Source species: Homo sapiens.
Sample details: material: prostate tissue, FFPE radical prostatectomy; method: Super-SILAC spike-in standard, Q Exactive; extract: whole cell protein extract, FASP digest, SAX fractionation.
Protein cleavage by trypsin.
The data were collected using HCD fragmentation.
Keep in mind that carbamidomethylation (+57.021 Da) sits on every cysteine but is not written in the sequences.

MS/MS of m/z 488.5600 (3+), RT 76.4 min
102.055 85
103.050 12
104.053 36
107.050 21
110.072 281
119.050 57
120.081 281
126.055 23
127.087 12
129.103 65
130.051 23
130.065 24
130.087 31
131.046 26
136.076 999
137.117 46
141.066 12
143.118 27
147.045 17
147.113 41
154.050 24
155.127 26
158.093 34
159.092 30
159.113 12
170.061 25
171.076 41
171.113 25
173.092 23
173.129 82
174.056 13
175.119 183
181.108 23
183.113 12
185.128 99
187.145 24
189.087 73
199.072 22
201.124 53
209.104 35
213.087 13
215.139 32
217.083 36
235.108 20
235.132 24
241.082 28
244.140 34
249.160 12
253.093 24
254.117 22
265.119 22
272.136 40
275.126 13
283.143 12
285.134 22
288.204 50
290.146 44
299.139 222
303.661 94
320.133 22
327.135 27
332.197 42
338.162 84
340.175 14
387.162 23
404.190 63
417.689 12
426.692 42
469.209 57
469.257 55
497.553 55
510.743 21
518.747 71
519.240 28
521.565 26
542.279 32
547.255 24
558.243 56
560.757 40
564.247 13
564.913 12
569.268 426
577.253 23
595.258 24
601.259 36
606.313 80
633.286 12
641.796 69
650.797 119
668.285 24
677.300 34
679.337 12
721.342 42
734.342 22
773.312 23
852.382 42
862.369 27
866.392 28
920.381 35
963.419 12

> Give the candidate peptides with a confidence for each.
YYTVFDRDNN(+0.98)R
ID confidence: probable, 85%
Other candidates: YYTVFDRDN(+0.98)NR - outside chance, 5%
The site of the modification is ambiguous.

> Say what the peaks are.
imm. F 120.081; imm. Y 136.076; y1-NH3 158.093; int TV-CO 173.129; y1 175.119; int TV-H2O 183.113; int TV 201.124; int YT 265.119; y2-H2O 272.136; y2 290.146; a2 299.139; b2 327.135; y5(2+) 338.162; y3-NH3 387.162; y3 404.190; y7(2+) 469.209; y8(2+) 518.747; y9-NH3(2+) 560.757; y9(2+) 569.268; y10-H2O(2+) 641.796; y10(2+) 650.797; y6-NH3 773.312; y7-NH3 920.381

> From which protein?
Cathepsin D (CTSD, P07339), residues 393 to 403.

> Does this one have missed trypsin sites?
Missed cleavages: 1; C-terminal to R7.

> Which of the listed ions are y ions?
y1, y2, y3, y5, y7, y8, y9 and y10.

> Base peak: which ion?
At m/z 136.076: imm. Y, corresponding to the immonium ion of tyrosine.